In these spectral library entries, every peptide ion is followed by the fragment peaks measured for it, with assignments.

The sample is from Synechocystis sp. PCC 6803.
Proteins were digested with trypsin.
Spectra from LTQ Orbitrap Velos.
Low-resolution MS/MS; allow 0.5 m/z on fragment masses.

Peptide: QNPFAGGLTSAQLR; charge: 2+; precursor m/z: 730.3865
225.3 1.0
243.3 2.1 <b2>
288.5 1.8
323.3 2.3 <b3-17>
359.2 1.1
371.8 1.2
416.5 3.0 <y3>
425.4 1.2
442.4 4.9
464.4 1.1
470.3 14.8 <y4-17 or b4-17>
471.3 3.8
487.4 3.1
488.4 2.1
541.3 11.9 <b5-17>
542.2 2.5 <b5-17+i>
558.3 4.4 <b5>
574.4 7.0 <y5>
575.3 3.5 <y5+i>
597.1 2.2
598.3 6.4 <b6-17>
609.6 35.0 <y12^2>
610.5 4.4
615.5 4.2
655.3 5.2 <b7-17>
675.5 15.9 <y6>
676.5 4.4 <y6+i>
703.7 3.8
709.7 7.0
713.2 37.9
721.6 100.0 <p-18^2>
722.5 10.2
768.4 2.2 <b8-17>
777.9 1.9
785.5 2.2 <b8>
788.6 4.7 <y7>
789.5 1.5 <y7+i>
791.2 1.0
845.6 9.4 <y8>
846.6 3.4 <y8+i>
851.4 1.5
869.4 3.8
873.3 2.6
886.5 4.6 <b9>
902.5 28.0 <y9>
903.5 10.7 <y9+i>
904.6 1.9
957.6 2.6
973.6 10.5 <y10 or b10>
974.6 2.7
975.5 2.7
1071.6 1.6
1172.5 1.5
1217.7 12.8 <y12>
1218.7 7.2 <y12+i>
1219.7 1.3
1285.8 1.7 <b13>
1343.8 1.2
Confidence in the match: very high, 99%